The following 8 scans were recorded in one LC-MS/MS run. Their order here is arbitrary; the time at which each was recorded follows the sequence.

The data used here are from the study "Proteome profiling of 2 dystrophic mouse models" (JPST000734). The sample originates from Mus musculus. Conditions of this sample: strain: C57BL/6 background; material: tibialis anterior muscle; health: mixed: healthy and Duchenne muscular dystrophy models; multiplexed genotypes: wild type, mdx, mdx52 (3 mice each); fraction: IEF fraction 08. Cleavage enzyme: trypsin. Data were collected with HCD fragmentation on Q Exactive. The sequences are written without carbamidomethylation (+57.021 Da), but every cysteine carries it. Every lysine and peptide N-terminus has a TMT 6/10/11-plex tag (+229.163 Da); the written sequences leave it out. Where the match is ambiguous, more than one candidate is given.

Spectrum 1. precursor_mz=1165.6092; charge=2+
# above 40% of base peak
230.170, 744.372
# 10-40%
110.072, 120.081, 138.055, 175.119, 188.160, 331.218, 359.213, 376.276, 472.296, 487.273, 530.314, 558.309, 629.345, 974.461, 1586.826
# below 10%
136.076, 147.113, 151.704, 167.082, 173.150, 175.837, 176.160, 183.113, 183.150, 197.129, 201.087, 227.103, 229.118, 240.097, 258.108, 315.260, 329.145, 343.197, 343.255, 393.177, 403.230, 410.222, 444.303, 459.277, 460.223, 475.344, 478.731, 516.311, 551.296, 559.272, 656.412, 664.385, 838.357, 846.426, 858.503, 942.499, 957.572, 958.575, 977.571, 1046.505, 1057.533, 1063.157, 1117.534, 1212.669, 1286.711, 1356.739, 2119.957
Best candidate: EQAADTEAAQEVTQLLVER (very strong, 99%)
Ion assignments: whole tag 230.170; b5+ 744.372; b1+ 359.213; b2+ 487.273; y1+ 175.119; b3+ 558.309; a1+ 331.218; b4+ 629.345; y14+ 1586.826; b7+ 974.461; a3+ 530.314; y3+ 403.230; y12+ 1356.739; int(QE) 258.108; int(EV) 229.118; y7+ 858.503; int(EA) 201.087; a2+ 459.277; int(AQE) 329.145; y8+ 957.572; int(TQL) 343.197; int(QE-H2O) 240.097; y4+ 516.311
tR = 56.1 min

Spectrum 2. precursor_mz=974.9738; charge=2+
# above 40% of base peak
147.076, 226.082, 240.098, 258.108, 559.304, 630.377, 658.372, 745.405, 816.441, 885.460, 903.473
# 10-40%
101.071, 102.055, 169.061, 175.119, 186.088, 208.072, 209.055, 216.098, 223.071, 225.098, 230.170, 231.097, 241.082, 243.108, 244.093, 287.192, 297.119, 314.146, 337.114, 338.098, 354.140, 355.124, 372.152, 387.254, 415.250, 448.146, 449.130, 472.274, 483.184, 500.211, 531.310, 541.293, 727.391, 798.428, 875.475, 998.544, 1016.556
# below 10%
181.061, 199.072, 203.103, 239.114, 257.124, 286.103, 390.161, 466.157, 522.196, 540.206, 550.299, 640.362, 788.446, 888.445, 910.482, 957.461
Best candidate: GQGSVSASITEGQQNEQ (very strong, 99%)
Ion assignments: y1+ 147.076; b4+ 559.304; b8+ 903.473; b5+ 658.372; int(NE-H2O) 226.082; y2-H2O+ 258.108; b8-H2O+ 885.460; b7+ 816.441; a5+ 630.377; b6+ 745.405; int(QG) 186.088; b2+ 415.250; int(NE) 244.093; y4-H2O+ 500.211; int(QN) 243.108; int(TE) 231.097; a4+ 531.310; whole tag 230.170; b1+ 287.192; y3-H2O+ 372.152; a8+ 875.475; b9+ 1016.556; int(NE-CO) 216.098; immonium Q 101.071; b3+ 472.274; int(GQQ) 314.146; b9-H2O+ 998.544; b4-H2O+ 541.293; b7-H2O+ 798.428; b6-H2O+ 727.391; a2+ 387.254; immonium E 102.055; b5-H2O+ 640.362; int(TE-CO) 203.103; a7+ 788.446; y3+ 390.161; int(QQ) 257.124
tR = 33.0 min

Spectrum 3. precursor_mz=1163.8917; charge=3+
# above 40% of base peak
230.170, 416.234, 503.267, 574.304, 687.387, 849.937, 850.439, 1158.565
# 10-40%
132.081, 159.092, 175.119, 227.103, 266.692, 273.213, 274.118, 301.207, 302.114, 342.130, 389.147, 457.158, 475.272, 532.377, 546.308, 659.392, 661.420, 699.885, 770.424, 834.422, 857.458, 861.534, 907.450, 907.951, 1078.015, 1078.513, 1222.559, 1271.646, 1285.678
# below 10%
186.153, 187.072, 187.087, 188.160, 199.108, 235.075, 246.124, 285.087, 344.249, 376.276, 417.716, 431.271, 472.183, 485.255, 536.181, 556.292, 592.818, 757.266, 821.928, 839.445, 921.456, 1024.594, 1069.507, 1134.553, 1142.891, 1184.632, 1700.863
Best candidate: ADSAIM(ox)SWDIPEDDGGGEITCYSIEKR (very strong, 99%)
Ion assignments: b4+ 574.304; b2+ 416.234; b5+ 687.387; whole tag 230.170; y13++ M+1 850.439; y13++ 849.937; b9-CH4SO+ 1158.565; b3+ 503.267; immonium W 159.092; y2+ 532.377; a5+ 659.392; a4+ 546.308; y14++ M+1 907.951; b6-CH4SO+ 770.424; y1+ 175.119; y17++ M+1 1078.513; y2++ 266.692; b1+ 301.207; b9+ 1222.559; b6+ 834.422; y14++ 907.450; a1+ 273.213; int(PED) 342.130; y17++ 1078.015; int(SWD) 389.147; y8+ 1285.678; b10-CH4SO+ 1271.646; y9++ 699.885; a3+ 475.272; int(PE) 227.103; b7-CH4SO+ 857.458; int(PEDD) 457.158; int(SW) 274.118; int(WD) 302.114; y5+ 861.534; y3+ 661.420; y18++ 1134.553; b4-H2O+ 556.292; y7+ 1184.632; int(M(ox)SWD) 536.181; b7+ 921.456; y17-NH3++ 1069.507; int(PE-CO) 199.108; y6+ 1024.594; y7++ 592.818; int(GE) 187.072; int(SW-CO) 246.124; int(M(ox)S) 235.075; y5++ 431.271; b3-H2O+ 485.255
tR = 52.0 min

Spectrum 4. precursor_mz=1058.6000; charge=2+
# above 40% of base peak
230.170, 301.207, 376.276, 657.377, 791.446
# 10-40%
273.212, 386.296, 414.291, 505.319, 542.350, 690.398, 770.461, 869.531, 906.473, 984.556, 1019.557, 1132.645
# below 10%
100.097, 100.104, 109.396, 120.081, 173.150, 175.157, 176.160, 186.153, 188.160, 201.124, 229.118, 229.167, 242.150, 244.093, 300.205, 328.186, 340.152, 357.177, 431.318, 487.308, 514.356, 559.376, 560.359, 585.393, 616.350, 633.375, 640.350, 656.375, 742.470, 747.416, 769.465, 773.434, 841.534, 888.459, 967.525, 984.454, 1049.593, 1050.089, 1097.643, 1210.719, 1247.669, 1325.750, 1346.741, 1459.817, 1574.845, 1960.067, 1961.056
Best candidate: ALQDLVDLLDTGQEK (very strong, 99%)
Ion assignments: b4+ 657.377; whole tag 230.170; b1+ 301.207; y5+ 791.446; y1+ 376.276; b7+ 984.556; b2+ 414.291; b5+ 770.461; a1+ 273.212; b3+ 542.350; y6+ 906.473; y2+ 505.319; b6+ 869.531; y4+ 690.398; y8+ 1132.645; a2+ 386.296; y7+ 1019.557; y9+ 1247.669; b8+ 1097.643; b10+ 1325.750; y11+ 1459.817; a3+ 514.356; y3+ 633.375; y10+ 1346.741; int(LQD) 357.177; a5+ 742.470; int(DL) 229.118; precursor-NH3++ 1050.089; int(DL-CO) 201.124; y2-H2O+ 487.308; int(DLV) 328.186; b9+ 1210.719; y3-NH3+ 616.350; b4-NH3+ 640.350; precursor-H2O++ 1049.593; y12+ 1574.845; y5-H2O+ 773.434; int(QD) 244.093; a6+ 841.534; y6-H2O+ 888.459; b7-NH3+ 967.525; int(LQ) 242.150
tR = 60.7 min

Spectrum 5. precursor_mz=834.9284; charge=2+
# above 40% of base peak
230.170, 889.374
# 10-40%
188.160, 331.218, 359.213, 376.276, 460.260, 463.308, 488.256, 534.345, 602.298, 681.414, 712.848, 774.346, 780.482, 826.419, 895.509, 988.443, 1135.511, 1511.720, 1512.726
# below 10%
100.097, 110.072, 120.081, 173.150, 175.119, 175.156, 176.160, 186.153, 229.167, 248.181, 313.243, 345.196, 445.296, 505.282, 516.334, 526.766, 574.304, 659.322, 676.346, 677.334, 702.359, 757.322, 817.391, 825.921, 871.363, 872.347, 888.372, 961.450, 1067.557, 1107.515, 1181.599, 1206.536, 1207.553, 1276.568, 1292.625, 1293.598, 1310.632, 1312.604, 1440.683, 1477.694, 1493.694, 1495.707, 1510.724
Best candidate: EENGDDVFASK (very strong, 99%)
Ion assignments: whole tag 230.170; b6+ 889.374; b1+ 359.213; y2+ 463.308; b5+ 774.346; b2+ 488.256; y1+ 376.276; y3+ 534.345; a1+ 331.218; y5+ 780.482; y4+ 681.414; y6+ 895.509; b7+ 988.443; a2+ 460.260; precursor-NH3++ 826.419; b3+ 602.298; b8+ 1135.511; b4+ 659.322; b6-NH3+ 872.347; immonium F 120.081; precursor-H2O++ 825.921; a8+ 1107.515; b6-H2O+ 871.363; a3+ 574.304; y9+ 1181.599; y2-H2O+ 445.296; y8+ 1067.557; y10-H2O+ 1292.625; b5-NH3+ 757.322; y3-H2O+ 516.334; y10+ 1310.632
tR = 37.8 min

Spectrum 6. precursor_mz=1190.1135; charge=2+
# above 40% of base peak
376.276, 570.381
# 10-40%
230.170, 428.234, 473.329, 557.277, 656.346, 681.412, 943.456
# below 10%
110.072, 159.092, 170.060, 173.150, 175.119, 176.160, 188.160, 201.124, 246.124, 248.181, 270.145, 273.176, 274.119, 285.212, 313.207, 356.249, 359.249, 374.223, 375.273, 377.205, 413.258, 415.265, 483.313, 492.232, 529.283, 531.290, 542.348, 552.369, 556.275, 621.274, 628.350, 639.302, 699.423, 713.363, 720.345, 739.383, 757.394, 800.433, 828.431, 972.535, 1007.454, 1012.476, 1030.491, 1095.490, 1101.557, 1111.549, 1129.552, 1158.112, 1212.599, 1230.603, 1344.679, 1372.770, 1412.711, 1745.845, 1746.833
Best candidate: M(ox)DEVTADSVTLSWEPPK (very strong, 99%)
Ion assignments: y1+ 376.276; y3+ 570.381; whole tag 230.170; y2+ 473.329; b2-CH4SO+ 428.234; b3-CH4SO+ 557.277; b7-CH4SO+ 943.456; y4-H2O+ 681.412; b4-CH4SO+ 656.346; y3-H2O+ 552.369; b5-CH4SO+ 757.394; b4+ 720.345; b3+ 621.274; b6-CH4SO+ 828.431; immonium W 159.092; b7+ 1007.454; b8-CH4SO+ 1030.491; b2+ 492.232; y1-NH3+ 359.249; b10-CH4SO+ 1230.603; y4+ 699.423; b9-CH4SO+ 1129.552; y6+ 972.535; precursor-CH4SO++ 1158.112; int(VT) 201.124; b1+ 377.205; y10+ 1372.770; int(SW) 274.119; int(SW-CO) 246.124; b14-CH4SO+ 1745.845
tR = 53.0 min

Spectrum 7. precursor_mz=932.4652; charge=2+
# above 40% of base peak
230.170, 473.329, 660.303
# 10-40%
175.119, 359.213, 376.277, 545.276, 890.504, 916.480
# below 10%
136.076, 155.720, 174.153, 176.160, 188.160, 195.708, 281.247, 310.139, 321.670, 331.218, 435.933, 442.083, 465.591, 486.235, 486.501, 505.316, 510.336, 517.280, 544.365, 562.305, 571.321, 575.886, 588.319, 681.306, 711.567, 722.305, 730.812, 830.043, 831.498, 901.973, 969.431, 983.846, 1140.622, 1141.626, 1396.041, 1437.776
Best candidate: EGEDPPDGFM(ox)APK (very strong, 99%)
Ion assignments: b4+ 660.303; y2+ 473.329; whole tag 230.170; y1+ 376.277; b3+ 545.276; b1+ 359.213; y9-CH4SO+ M+1 1141.626; y9-CH4SO+ 1140.622; a3+ 517.280; y6-CH4SO+ 831.498; a1+ 331.218; y3+ 544.365; b7+ 969.431; int(DPP) 310.139
tR = 38.1 min

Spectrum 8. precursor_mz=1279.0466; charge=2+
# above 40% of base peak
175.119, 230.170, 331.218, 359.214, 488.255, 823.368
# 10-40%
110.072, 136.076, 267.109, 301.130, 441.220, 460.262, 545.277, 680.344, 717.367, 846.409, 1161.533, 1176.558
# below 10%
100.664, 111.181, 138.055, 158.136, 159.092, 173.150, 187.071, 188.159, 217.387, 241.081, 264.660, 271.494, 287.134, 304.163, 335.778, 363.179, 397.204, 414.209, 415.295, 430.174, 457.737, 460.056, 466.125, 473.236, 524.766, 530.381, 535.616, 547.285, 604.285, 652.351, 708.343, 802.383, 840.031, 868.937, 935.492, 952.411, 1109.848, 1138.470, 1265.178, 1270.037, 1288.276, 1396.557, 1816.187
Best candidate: EEGYDEGEEEWEEIYHER (very strong, 99%)
Ion assignments: whole tag 230.170; b5+ 823.368; y1+ 175.119; b1+ 359.214; b2+ 488.255; a1+ 331.218; immonium H 110.072; b3+ 545.277; a4+ 680.344; y6+ 846.409; a2+ 460.262; int(HE) 267.109; int(YH) 301.130; immonium Y 136.076; y5+ 717.367; y3+ 441.220; y8+ 1161.533; y4+ 604.285; b6+ 952.411; int(YHE) 430.174; immonium W 159.092; precursor-H2O++ 1270.037; int(EG) 187.071; b10+ 1396.557; b8+ 1138.470; b4+ 708.343; y2-NH3+ 287.134; y2+ 304.163
tR = 46.1 min